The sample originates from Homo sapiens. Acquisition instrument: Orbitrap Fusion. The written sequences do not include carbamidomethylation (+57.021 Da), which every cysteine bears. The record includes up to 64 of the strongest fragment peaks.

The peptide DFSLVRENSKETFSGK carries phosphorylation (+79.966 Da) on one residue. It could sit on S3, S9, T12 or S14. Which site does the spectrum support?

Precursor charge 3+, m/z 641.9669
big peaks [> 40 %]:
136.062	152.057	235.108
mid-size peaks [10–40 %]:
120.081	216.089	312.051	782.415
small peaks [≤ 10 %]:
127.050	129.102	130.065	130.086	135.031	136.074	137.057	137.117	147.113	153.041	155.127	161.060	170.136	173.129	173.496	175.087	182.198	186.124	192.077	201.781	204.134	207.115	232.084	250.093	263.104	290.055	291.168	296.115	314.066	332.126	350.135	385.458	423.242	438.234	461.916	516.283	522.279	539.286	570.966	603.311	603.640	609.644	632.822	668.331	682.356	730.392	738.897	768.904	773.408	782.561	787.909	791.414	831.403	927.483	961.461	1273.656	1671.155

Site: S9. Peptide: DFSLVRENS(ph)KETFSGK. The evidence from y5 at 539.286 and y6 at 668.331 fits S9 and not T12. What is seen for y3 at 291.168, y5 at 539.286 and y6 at 668.331 fits S9 and does not fit S14. It is S9, and not S3, that fits b3 at 350.135 and b8 at 961.461.

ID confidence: 0.99
Assignments:
* 147.113 = y1
* 204.134 = y2
* 291.168 = y3
* 438.234 = y4
* 539.286 = y5
* 668.331 = y6
* 831.403 = y14^2+
* 263.104 = b2
* 350.135 = b3
* 961.461 = b8
* 129.102 = y1-H2O
* 130.086 = y1-NH3
* 186.124 = y2-H2O
* 632.822 = y11-H3PO4^2+
* 682.356 = y12-H3PO4^2+
* 738.897 = y13-H3PO4^2+
* 782.415 = y14-H3PO4^2+
* 332.126 = b3-H2O
* 235.108 = a2
* 120.081 = imm F